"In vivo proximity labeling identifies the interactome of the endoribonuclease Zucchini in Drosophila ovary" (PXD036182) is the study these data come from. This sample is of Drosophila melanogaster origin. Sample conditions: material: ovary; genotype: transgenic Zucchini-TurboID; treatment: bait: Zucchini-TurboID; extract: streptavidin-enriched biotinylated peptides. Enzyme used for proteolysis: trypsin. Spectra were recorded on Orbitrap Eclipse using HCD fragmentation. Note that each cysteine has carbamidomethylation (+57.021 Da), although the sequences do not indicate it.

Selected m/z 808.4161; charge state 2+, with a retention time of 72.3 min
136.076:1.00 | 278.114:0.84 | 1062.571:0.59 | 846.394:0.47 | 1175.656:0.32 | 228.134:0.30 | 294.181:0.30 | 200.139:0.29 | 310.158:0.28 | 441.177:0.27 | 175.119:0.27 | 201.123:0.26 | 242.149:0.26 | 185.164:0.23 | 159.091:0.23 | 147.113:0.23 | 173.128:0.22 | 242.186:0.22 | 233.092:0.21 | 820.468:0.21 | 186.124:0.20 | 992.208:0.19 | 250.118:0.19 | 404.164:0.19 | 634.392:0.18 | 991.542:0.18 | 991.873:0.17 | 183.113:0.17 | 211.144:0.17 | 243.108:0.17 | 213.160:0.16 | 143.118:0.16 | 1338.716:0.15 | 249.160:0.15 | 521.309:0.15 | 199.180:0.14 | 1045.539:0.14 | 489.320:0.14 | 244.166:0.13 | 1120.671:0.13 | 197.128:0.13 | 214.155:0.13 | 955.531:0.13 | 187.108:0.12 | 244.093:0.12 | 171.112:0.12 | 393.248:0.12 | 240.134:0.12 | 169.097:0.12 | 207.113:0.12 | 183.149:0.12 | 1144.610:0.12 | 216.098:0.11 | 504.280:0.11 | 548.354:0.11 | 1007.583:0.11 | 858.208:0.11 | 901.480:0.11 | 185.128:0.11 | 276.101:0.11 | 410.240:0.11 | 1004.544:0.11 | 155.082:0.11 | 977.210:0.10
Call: YNYINQWLQVFK
Match confidence: very strong, 99%
Lower-ranked matches: n/a
Molecular formula: C79H110N18O19
Calculated mass: 1614.8195 Da
Mass error: -1.1 ppm
Bonds covered: 9 of 11
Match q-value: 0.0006
Species: Drosophila melanogaster
Neutral mass: 1614.818 Da
Residues whose order the peaks leave open: Y1-N2, N5-Q6
Marked peaks: 136.076 Imm-Y, 278.114 b(2), 1062.571 y(8), 1175.656 y(9), 294.181 y(2), 441.177 b(3), 159.091 Imm-W, 147.113 y(1), 820.468 y(6), 250.118 a(2), 634.392 y(5), 1338.716 y(10), 521.309 y(4), 1045.539 y(8)-17, 393.248 y(3), 504.280 y(4)-17